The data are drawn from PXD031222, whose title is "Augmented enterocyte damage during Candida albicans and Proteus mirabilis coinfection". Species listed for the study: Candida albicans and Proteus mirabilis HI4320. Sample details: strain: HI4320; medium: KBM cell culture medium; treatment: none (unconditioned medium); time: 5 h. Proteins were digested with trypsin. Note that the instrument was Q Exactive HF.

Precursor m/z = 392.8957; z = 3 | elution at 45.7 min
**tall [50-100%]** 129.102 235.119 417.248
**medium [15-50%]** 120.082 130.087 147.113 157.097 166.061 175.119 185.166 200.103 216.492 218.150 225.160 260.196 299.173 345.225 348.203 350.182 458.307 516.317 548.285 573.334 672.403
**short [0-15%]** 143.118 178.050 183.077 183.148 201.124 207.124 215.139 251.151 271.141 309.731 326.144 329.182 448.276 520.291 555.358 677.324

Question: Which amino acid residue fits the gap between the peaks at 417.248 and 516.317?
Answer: Observed 99.069, residue mass 99.068, matched to valine (V).

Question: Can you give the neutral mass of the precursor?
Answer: With 1.00728 as the proton mass, (m/z − 1.00728) × 3 = 1175.665 Da.

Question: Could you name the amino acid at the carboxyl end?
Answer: K, lysine.

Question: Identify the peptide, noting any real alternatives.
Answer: PHLAELVAQAK, secure

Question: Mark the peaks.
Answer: 147.11 y1, 218.15 y2, 417.25 y4, 516.32 y5, 235.12 b2, 348.20 b3, 548.29 b5, 129.10 y1-H2O, 130.09 y1-NH3, 201.12 y2-NH3, 329.18 y3-NH3, 207.12 a2, 520.29 a5, 271.14 internal-AQA, 299.17 internal-VAQ

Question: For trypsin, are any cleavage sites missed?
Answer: It has none.

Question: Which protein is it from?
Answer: Phenylalanine--tRNA ligase alpha subunit (pheS, B4ETL0, Proteus mirabilis), residues 2 to 12.

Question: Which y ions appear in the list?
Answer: y1, y2, y4 and y5.

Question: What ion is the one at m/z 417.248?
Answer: The m/z 417.248 peak is y4, meaning the last 4 residues (AQAK), charge 1+.